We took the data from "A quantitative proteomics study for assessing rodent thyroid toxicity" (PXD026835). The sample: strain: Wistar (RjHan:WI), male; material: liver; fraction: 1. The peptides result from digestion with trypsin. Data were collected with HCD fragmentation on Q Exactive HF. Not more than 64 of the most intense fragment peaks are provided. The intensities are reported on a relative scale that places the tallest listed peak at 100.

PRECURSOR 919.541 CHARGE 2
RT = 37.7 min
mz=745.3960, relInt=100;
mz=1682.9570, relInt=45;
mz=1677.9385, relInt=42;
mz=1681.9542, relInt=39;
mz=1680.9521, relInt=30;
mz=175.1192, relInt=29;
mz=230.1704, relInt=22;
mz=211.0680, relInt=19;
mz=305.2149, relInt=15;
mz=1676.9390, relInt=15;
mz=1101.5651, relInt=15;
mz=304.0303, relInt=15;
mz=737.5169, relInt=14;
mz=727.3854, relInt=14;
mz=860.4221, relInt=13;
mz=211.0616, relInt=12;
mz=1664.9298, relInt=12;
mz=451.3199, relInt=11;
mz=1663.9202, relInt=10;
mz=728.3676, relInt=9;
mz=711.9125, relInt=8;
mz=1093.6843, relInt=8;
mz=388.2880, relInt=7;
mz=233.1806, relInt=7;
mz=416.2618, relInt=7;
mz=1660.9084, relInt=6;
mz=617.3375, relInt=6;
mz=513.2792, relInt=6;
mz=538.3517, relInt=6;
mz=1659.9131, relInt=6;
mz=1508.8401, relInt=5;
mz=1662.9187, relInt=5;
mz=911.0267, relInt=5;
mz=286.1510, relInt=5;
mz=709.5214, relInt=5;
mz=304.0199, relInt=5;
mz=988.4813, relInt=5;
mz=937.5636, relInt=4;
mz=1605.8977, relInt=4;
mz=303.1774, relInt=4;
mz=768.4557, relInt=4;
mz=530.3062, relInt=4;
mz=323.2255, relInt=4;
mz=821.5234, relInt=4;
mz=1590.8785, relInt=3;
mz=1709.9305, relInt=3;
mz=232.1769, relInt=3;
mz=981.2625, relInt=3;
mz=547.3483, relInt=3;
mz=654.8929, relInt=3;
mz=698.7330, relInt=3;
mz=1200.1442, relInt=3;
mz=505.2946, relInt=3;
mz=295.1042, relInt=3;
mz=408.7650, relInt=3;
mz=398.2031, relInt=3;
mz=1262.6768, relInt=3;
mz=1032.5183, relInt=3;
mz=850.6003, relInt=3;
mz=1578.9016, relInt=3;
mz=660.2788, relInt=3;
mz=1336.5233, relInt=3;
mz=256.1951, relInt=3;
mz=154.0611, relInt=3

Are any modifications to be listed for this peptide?
Reportable modification: yes; a TMTpro tag on the N-terminus and a TMTpro tag on K1.

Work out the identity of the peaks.
y1 +R (175.1192) | y2 +Q (303.1774) | y3 +I (416.2618) | y4 +N (530.3062) | y5 +S (617.3375) | y6 +Q (745.3960) | y7 +D (860.4221) | y8 +Q (988.4813) | y9 +L (1101.5651) | b1 +[+304.2071]-K[+304.2071] (737.5169) | b2 +L (850.6003) | b4 +QD (1093.6843) | b6²⁺ +QS (654.8929) | b7²⁺ +N (711.9125) | b8²⁺ +I (768.4557) | y2-NH3 (286.1510) | y4-NH3 (513.2792) | y6-H2O (727.3854) | y6-NH3 (728.3676) | a1 (709.5214) | parent-NH3²⁺ (911.0267) | tag ion (305.2149)

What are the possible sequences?
[+304.2071]-K[+304.2071]LQDQSNIQR
Est. probability: 99%

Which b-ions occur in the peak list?
b1, b2, b4, b6, b7 and b8.

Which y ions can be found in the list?
y1, y2, y3, y4, y5, y6, y7, y8 and y9.

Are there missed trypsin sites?
1 found, after K1.

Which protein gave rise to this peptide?
Alpha-1-macroglobulin (A1m, Q63041), residues 1422 to 1431 (shared; other genes: 1).